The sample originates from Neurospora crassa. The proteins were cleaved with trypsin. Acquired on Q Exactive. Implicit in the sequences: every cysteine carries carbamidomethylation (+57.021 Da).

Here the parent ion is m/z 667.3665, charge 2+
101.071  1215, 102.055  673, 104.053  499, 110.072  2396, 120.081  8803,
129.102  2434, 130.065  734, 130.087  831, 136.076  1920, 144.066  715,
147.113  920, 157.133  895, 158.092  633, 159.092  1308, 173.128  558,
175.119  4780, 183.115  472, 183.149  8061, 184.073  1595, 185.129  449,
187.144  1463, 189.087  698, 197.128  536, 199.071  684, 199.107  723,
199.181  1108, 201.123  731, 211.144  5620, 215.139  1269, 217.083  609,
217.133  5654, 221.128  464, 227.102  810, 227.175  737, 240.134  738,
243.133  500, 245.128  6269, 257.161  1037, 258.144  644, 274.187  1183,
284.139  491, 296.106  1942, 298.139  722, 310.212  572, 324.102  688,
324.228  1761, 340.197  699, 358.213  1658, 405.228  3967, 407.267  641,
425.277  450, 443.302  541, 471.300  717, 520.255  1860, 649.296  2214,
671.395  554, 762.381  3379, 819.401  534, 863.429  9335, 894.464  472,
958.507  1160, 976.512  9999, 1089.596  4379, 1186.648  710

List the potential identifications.
  FPILTLEDMVR, probability 99%

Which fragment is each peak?
976.512 [y8], 863.429 [y7], 120.081 [imm. F], 183.149 [internal PI-CO], 245.128 [b2], 217.133 [a2], 211.144 [internal PI], 175.119 [y1], 1089.596 [y9], 405.228 [y3], 762.381 [y6], 649.296 [y5], 520.255 [y4], 324.228 [internal PIL], 358.213 [b3], 187.144 [internal LT-CO], 215.139 [internal LT], 274.187 [y2], 958.507 [y8-H2O], 199.181 [internal IL-CO], 257.161 [y2-NH3], 227.175 [internal IL], 471.300 [b4], 1186.648 [y10], 102.055 [imm. E], 158.092 [y1-NH3], 443.302 [a4], 197.128 [internal LT-H2O], 243.133 [internal LE], 104.053 [imm. M], 425.277 [internal PILT]